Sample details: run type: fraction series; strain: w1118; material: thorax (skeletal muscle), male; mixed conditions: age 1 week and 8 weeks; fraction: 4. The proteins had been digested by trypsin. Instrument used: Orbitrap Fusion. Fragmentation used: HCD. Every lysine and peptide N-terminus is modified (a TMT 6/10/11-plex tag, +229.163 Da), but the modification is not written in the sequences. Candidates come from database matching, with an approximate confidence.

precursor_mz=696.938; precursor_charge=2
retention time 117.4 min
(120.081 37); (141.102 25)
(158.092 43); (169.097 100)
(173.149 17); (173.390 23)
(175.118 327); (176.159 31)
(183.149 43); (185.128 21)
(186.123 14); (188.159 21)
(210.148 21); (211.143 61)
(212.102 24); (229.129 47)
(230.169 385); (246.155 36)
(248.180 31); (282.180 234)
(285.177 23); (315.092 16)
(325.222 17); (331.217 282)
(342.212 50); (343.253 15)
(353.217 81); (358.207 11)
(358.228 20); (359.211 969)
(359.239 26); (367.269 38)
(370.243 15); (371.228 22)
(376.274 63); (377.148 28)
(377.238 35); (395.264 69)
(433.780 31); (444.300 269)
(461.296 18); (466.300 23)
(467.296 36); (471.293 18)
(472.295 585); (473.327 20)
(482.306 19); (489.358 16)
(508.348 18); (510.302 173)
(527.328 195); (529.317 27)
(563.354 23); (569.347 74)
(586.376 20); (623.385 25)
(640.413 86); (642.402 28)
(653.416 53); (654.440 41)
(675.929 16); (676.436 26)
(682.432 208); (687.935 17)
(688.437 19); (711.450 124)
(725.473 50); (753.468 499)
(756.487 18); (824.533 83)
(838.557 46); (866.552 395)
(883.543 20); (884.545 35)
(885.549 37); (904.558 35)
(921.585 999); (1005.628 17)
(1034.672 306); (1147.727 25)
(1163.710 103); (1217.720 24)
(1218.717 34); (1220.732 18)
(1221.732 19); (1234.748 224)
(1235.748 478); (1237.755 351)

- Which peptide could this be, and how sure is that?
  ELPLALPALAR
Match confidence: 99%

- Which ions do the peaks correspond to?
  * 921.585 = y9
* 359.211 = b1
* 472.295 = b2
* 753.468 = b5
* 866.552 = b6
* 230.169 = intact tag
* 175.118 = y1
* 1034.672 = y10
* 331.217 = a1
* 444.300 = a2
* 282.180 = int PLA
* 682.432 = b4
* 527.328 = y5
* 510.302 = y5-NH3
* 711.450 = y7
* 169.097 = int PA
* 640.413 = y6
* 824.533 = y8
* 353.217 = int ALPA
* 569.347 = b3
* 395.264 = int LPLA
* 211.143 = int LP
* 725.473 = a5
* 342.212 = y3-NH3
* 229.129 = y2-NH3
* 838.557 = a6
* 158.092 = y1-NH3
* 183.149 = int LP-CO
* 654.440 = a4
* 246.155 = y2
* 904.558 = y9-NH3
* 359.239 = y3
* 623.385 = y6-NH3
* 1147.727 = b9
* 141.102 = int PA-CO
* 563.354 = int PLALPA
* 185.128 = int LA
* 688.437 = parent-H2O++ isotope
* 461.296 = y9++
* 687.935 = parent-H2O++

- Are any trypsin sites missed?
  Missed sites: 0.